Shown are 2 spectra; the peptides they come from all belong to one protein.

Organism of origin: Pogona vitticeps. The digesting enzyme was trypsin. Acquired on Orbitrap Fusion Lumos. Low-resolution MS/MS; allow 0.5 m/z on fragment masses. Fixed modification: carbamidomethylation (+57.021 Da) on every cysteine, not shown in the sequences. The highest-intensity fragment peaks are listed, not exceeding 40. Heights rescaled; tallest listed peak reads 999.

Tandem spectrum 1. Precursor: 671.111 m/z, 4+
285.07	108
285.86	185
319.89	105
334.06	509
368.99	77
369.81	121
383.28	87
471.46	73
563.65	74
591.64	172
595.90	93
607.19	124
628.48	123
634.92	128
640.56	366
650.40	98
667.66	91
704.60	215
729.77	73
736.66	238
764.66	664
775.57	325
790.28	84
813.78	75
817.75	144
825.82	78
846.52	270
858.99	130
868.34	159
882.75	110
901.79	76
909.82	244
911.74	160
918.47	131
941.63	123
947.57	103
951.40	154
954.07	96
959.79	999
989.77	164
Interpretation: SGGRIPPVPGLSRQSSGTTAALEEVSK - 99%
Fragment ions: {"b6 2+": 285.07, "b5": 471.46, "y5": 591.64, "y13 2+": 640.56, "y6 or y14 2+": 704.60, "b15-H2O 2+ or a8": 736.66, "b8": 764.66, "y7": 775.57, "b17 2+": 817.75, "y8": 846.52, "b18 2+": 868.34, "y17 2+": 882.75, "b10-NH3": 901.79, "b19-H2O 2+": 909.82, "b19 2+ or b10": 918.47, "y9": 947.57, "b20 2+": 954.07, "y19 2+": 959.79, "b21 2+": 989.77}

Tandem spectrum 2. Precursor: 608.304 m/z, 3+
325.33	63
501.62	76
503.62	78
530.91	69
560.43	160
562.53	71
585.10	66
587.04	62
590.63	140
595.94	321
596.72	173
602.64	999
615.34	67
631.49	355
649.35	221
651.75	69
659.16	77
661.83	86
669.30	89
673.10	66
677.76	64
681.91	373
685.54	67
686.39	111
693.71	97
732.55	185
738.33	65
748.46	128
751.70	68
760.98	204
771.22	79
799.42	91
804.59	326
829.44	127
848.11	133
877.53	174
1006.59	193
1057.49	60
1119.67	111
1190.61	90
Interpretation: QSSGTTAALEEVSKCVR - 99%
Fragment ions: {"y5 2+": 325.33, "y9 2+": 560.43, "y10-H2O 2+": 587.04, "y10 2+": 595.94, "p-H2O 3+": 602.64, "b7-H2O": 615.34, "y11 2+ or b13 2+": 631.49, "y5": 649.35, "y12-H2O 2+": 673.10, "y12 2+": 681.91, "b8-H2O or b14-H2O 2+": 686.39, "y13 2+": 732.55, "y6": 748.46, "y14 2+": 760.98, "b9-H2O": 799.42, "y15 2+": 804.59, "y16 2+": 848.11, "y7": 877.53, "y8": 1006.59, "b11-H2O": 1057.49, "y9": 1119.67, "y10": 1190.61}

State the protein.
Reticulon (RTN3, A0ABM5F440).

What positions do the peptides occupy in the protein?
SGGRIPPVPGLSRQSSGTTAALEEVSK (228-254), QSSGTTAALEEVSKCVR (241-257).

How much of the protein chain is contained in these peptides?
Out of 871 residues, 30; that is 3%.